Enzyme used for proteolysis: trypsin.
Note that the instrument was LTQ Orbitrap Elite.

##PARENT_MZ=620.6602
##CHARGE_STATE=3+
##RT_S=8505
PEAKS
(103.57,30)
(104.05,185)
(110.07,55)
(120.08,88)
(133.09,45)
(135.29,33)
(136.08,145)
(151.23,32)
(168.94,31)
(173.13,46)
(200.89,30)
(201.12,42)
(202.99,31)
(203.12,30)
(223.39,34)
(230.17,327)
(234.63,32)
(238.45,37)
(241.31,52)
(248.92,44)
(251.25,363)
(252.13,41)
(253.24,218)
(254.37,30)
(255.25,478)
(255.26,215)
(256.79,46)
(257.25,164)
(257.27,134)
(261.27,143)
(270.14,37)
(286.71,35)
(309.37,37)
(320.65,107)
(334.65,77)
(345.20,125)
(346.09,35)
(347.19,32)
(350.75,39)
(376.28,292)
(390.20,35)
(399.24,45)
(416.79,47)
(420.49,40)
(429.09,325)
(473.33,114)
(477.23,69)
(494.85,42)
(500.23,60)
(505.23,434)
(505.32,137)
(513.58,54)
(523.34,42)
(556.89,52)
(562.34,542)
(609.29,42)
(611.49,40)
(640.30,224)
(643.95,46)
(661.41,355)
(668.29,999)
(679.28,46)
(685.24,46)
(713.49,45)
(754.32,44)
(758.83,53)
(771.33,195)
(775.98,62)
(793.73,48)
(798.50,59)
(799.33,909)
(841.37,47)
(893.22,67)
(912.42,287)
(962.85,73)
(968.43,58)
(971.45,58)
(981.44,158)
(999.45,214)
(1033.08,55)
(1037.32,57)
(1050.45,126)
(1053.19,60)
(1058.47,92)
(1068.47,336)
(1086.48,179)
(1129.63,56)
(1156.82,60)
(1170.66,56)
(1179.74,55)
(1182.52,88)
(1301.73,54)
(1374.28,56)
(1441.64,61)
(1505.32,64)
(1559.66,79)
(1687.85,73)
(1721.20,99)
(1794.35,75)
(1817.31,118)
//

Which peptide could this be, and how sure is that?
- (tmt)-DC(cam)YMLSSLVGEK(tmt) 0.99

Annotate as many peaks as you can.
ion	m/z
imm(M)	104.05
imm(Y)	136.08
LS-CO internal	173.13
LS internal	201.12
whole tag	230.17
b1	345.20
y1	376.28
a2	477.23
b2	505.23
y2	505.32
y3	562.34
a3	640.30
y4	661.41
b3	668.29
a4	771.33
b4	799.33
b5	912.42
a6	971.45
b6-H2O	981.44
b6	999.45
b7-H2O	1068.47
b7	1086.48